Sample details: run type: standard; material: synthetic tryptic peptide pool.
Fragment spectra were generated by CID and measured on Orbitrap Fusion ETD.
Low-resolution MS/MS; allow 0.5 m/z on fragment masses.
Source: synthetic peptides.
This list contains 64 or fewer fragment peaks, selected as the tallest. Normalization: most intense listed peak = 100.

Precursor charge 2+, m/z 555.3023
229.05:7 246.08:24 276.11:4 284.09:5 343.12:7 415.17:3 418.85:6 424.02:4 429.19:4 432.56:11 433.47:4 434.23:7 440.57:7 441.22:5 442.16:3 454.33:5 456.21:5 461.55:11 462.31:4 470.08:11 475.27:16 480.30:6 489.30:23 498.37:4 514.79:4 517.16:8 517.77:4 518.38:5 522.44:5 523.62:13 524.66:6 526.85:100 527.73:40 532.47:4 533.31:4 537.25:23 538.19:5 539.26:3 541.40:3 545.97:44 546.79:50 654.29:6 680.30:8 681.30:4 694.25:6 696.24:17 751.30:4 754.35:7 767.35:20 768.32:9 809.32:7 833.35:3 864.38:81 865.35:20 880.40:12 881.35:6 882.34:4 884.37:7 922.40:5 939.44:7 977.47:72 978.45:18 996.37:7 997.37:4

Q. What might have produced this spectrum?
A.
* IGGDLTHGIIN [high, 99%]

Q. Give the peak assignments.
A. y2 246.08, y6 654.29, y7 767.35, y9 939.44, y9^2+ 470.08, y10 996.37, b4 343.12, b5 456.21, b7 694.25, b8 751.30, b9 864.38, b10 977.47, b10^2+ 489.30, y2-NH3 229.05, y9-NH3 922.40, prec-H2O^2+ 545.97, y7 isotope 768.32, b9 isotope 865.35, b10 isotope 978.45, y10 isotope 997.37

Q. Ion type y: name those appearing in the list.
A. y2, y6, y7, y9 and y10.